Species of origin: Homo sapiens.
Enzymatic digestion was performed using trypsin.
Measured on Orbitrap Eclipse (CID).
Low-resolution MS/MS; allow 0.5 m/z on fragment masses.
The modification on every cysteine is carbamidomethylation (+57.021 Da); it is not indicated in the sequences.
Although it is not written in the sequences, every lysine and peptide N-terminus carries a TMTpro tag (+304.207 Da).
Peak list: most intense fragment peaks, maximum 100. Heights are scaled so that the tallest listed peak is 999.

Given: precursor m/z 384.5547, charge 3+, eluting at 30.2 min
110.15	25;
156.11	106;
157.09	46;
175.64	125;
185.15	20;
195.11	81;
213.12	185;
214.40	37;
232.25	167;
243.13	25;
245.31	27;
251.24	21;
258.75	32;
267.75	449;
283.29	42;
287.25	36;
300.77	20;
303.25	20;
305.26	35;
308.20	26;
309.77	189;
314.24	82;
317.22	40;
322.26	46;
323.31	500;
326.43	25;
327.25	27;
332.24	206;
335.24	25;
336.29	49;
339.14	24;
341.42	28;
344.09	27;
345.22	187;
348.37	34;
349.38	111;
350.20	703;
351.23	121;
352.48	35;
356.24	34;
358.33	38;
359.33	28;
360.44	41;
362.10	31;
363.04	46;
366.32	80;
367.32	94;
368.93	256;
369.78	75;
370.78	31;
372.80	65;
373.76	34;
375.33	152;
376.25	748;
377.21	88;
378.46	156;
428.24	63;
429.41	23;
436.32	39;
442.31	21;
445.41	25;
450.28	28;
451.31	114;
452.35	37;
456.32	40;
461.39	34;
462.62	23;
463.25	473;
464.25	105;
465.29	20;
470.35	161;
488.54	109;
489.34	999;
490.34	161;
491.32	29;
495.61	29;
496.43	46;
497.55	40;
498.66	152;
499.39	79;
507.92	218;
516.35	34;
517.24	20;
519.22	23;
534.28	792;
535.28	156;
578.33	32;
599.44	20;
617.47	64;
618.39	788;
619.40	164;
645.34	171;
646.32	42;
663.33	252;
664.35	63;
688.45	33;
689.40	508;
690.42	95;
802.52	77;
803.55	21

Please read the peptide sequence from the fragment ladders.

The precursor is at m/z 384.5547, its charge is 3+, and its neutral mass is 1150.642 Da.

y series from the C-terminal end, starting value H2O + H+ (19.018):
y1 156.11: +137.09 = H
y2 213.12: +57.01 = G
y3 350.20: +137.08 = H
y4 463.25: +113.05 = L/I
y5 534.28: +71.03 = A
y6 663.33: +129.05 = E
Step from the final y ion to the whole peptide (MH+): 488.32 = a mass that would fit A + L/I, or P + S, after taking off the terminal +304.21

Here is the b series, read from the N-terminus and starting from a proton (1.007):
b1 376.25: +375.24 = A with the terminal +304.21
b2 489.34: +113.09 = L/I
b3 618.39: +129.05 = E
b4 689.40: +71.01 = A
b5 802.52: +113.12 = L/I
What is left from the last b ion to MH+ less water: 331.12 = a gap (residues unknown)

Peptide: AIEALHGH | calculated mass: 1150.642 Da. The mass differences alone cannot distinguish L from I.

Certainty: near certain, 99%
Labelled peaks: 110.15 H immonium | 156.11 y1 | 175.64 y3++ | 195.11 y2-H2O | 213.12 y2 | 232.25 y4++ | 267.75 y5++ | 323.31 y6-H2O++ | 332.24 y6++ or y3-H2O | 345.22 b4++ | 350.20 y3 | 351.23 y3 isotope | 376.25 b1 | 377.21 b1 isotope | 463.25 y4 | 464.25 y4 isotope | 470.35 b6++ | 489.34 b2 | 490.34 b2 isotope | 498.66 b7++ | 534.28 y5 | 535.28 y5 isotope | 618.39 b3 | 619.40 b3 isotope | 645.34 y6-H2O | 646.32 y6-H2O isotope | 663.33 y6 | 664.35 y6 isotope | 689.40 b4 | 690.42 b4 isotope | 802.52 b5 | 803.55 b5 isotope